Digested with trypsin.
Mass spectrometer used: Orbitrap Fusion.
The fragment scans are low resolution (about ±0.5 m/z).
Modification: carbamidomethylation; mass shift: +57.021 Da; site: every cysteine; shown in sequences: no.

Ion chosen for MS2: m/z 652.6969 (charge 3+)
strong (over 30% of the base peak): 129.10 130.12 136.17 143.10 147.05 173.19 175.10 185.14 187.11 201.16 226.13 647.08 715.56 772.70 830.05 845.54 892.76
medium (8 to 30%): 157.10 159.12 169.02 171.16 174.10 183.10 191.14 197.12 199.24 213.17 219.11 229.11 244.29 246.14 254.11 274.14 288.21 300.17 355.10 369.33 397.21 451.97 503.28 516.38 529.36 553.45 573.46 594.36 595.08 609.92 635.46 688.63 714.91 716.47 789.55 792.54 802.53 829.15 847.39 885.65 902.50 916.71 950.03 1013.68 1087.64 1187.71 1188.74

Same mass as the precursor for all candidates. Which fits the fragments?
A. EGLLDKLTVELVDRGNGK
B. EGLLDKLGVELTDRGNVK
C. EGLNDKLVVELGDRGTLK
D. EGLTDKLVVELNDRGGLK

B, which is EGLLDKLGVELTDRGNVK. b and y ions matched in the spectrum: 10 for A, 16 for B, 9 for C and 8 for D.

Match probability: 99%
Annotated peaks:
129.10 → y1-H2O
147.05 → y1
159.12 → a2
169.02 → b2-H2O
187.11 → b2
229.11 → y2-NH3
246.14 → y2
300.17 → b3
451.97 → y8++
516.38 → y9++
573.46 → y5
594.36 → y11++
609.92 → y17+++
647.08 → prec-H2O+++
688.63 → y6
714.91 → y13++
772.70 → y14++
789.55 → y7
829.15 → y15++
885.65 → y16++
902.50 → y8
1187.71 → y11
1188.74 → y11 13C